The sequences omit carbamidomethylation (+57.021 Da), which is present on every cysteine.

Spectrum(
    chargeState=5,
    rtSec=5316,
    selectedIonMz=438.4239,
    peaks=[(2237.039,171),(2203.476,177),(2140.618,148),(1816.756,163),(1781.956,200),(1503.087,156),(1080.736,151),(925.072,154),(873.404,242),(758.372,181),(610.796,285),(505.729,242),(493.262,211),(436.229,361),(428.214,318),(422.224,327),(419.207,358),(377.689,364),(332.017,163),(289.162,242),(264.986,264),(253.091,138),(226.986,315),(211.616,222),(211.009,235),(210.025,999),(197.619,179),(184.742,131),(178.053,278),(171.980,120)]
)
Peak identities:
m/z 289.162: y3
m/z 436.229: y4
m/z 758.372: y7
m/z 873.404: y8
m/z 505.729: y9^2
m/z 610.796: y11^2
m/z 422.224: b3
m/z 211.616: b3^2
m/z 493.262: b4
m/z 377.689: b6^2
m/z 428.214: b7^2
m/z 419.207: y4-NH3
m/z 253.091: int. HD
Leading candidate: RQHAFNTLPLHDANHFGGR
Match probability: 99%
PTMs: none | Formula: C96H142N34O26 | Precursor error: -0.2 ppm | Intensity explained: 47% | Bonds covered: 10 of 18 | Neutral mass: 2187.083 Da

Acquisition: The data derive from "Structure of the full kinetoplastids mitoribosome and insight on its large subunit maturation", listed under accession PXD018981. Species in the dataset: Leishmania tarentolae and Trypanosoma cruzi cruzi. Protease for the digest: trypsin. The instrument used was Q Exactive.